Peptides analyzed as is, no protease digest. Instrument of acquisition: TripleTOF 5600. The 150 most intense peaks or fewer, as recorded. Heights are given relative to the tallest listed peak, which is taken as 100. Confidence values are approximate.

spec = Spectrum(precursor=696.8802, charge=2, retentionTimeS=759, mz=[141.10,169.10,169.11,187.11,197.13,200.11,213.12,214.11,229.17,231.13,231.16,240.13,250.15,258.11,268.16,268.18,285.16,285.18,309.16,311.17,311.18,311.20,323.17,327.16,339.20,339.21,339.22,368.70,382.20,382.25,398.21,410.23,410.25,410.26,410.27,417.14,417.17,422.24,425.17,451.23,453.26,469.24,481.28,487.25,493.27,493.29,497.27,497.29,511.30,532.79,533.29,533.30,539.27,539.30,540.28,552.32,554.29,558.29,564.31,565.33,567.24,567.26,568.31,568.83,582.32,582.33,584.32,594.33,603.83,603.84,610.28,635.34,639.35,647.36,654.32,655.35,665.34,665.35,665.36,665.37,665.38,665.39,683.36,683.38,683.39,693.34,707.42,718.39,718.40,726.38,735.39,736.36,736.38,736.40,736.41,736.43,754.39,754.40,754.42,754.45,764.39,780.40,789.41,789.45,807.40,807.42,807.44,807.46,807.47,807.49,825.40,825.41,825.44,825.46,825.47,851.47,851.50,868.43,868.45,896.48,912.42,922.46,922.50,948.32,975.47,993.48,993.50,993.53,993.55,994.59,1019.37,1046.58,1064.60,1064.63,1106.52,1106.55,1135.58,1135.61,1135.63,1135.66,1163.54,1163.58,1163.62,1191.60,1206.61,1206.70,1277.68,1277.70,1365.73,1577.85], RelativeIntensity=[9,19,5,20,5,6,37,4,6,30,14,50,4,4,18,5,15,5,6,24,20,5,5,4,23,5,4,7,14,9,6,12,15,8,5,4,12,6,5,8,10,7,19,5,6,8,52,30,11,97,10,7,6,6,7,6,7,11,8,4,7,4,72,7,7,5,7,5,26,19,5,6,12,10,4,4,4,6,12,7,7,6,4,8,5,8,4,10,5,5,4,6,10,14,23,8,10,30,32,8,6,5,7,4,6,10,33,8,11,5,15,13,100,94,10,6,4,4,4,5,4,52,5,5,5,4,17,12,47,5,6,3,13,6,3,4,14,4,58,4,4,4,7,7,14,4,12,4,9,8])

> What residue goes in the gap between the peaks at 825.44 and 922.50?
With a residue mass of 97.05, proline (P) matches the gap of 97.06.

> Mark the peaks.
a(2) 141.10
b(2) 169.10
y(2) 187.11
y(3)-H2O 240.13
b(3)-H2O 250.15
b(3) 268.16
internal AAAA 285.16
b(4) 339.20
b(5) 410.25
b(6) 481.28
b(7)-H2O 564.31
y(7) 568.31
b(7) 582.32
y(8) 639.35
b(8)-H2O 665.36
b(8) 683.38
b(9)-H2O 736.40
b(9) 754.42
b(10)-H2O 807.44
b(10) 825.44
b(11) 922.50
b(12) 993.53
b(14) 1135.63
b(16) 1277.68

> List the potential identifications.
  APVAAATTAAPAAAAAP: 0.98

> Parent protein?
Large ribosomal subunit protein uL10 (RPLP0, P05388), residues 279 to 295.

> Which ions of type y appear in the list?
y2, y7 and y8.

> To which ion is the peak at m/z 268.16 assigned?
m/z 268.16 is b(3): the first 3 residues (APV), charge 1+.

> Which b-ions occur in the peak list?
b2, b3, b4, b5, b6, b7, b8, b9, b10, b11, b12, b14 and b16.